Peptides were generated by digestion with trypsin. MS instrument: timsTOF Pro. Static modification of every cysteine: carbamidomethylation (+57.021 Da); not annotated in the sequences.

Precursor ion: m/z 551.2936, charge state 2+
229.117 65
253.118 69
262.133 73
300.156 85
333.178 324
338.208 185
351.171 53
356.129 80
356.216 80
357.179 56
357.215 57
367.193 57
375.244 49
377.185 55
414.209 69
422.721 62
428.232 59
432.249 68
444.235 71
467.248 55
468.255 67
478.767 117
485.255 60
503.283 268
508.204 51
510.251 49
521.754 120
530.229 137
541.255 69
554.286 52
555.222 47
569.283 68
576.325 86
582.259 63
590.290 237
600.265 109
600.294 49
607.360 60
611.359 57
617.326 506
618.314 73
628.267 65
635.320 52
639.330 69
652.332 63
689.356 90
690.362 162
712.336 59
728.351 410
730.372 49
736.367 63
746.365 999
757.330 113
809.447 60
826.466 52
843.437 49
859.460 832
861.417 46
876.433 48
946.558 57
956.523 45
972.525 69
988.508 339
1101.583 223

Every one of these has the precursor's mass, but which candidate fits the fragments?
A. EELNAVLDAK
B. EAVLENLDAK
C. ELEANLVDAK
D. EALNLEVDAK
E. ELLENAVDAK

Answer: E
Compare the matched b and y ions: 2 for A, 4 for B, 4 for C, 3 for D and 9 for E.

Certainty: 99%
Ions assigned:
y3: 333.178
y4: 432.249
y5: 503.283
y6: 617.326
y7: 746.365
y8: 859.460
y9: 972.525
b3: 356.216
b4: 485.255
y6-NH3: 600.294
y6-H2O(2+): 300.156
y7-H2O: 728.351
b3-H2O: 338.208
b4-H2O: 467.248
b6-H2O: 652.332
p: 1101.583
internal LEN: 357.179